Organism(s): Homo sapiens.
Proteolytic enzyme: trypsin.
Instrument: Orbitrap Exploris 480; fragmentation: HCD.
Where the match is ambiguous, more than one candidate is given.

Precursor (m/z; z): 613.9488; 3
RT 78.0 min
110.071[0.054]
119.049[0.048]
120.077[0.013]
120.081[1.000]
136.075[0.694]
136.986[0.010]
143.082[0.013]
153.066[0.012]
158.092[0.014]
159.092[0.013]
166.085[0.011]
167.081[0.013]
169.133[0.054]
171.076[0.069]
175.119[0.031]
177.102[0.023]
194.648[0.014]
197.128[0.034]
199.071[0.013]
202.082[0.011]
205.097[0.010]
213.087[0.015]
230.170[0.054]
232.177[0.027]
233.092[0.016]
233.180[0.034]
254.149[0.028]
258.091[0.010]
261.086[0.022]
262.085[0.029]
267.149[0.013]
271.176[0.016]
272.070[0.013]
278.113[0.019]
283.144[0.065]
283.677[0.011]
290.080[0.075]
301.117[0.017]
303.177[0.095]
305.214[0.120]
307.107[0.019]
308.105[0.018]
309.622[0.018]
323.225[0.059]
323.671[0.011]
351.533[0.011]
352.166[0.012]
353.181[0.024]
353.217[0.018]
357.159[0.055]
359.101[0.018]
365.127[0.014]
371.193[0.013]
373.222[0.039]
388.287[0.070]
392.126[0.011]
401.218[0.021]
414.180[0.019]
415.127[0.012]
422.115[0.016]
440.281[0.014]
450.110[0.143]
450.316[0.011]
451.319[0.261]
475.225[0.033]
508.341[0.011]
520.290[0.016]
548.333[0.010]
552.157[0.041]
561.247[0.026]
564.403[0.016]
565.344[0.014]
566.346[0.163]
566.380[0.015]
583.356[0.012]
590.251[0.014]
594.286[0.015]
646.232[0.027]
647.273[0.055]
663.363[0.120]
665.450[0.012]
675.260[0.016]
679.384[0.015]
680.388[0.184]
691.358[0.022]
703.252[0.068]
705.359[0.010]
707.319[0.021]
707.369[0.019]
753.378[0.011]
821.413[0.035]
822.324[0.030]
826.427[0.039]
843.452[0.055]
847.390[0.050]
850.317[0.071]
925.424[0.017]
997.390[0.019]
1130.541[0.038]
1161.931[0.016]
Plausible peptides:
1. C(+57.02)EC(+57.02)PVGFFYNDK(+304.21) (99%)
PTMs: carbamidomethylation on C1, carbamidomethylation on C3 and a TMTpro tag on K12
Chemical formula: C76[13C]7H119N17[15N]2O24S2
Calculated monoisotopic mass: 1838.8292 Da
Error: -2.5 ppm
Intensity explained: 68%
Bond coverage: 9 of 11
From protein: Fibrillin-1 (FBN1, P35555)
Order taken from the database: C1-E2, P4-V5
Ion assignments: immonium F (120.081), immonium Y (136.075), int. PV-28 (169.133), int. GF-28 (177.102), int. PV (197.128), int. GF (205.097), int. PVG (254.149), int. C(+57.02)P (258.091), a2 (262.085), b2-18 (272.070), int. YN (278.113), y2^2+ (283.677), b2 (290.080), cleaved tag (305.214), int. GFF (352.166), int. C(+57.02)PV (357.159), int. PVGF (401.218), int. C(+57.02)PVG (414.180), a3 (422.115), b3 (450.110), y1 (451.319), y2-18 (548.333), y2 (566.346), b5 (646.232), y3-17 (663.363), a6 (675.260), y3 (680.388), b6 (703.252), a7 (822.324), y4-17 (826.427), y4 (843.452), b7 (850.317), b8 (997.390)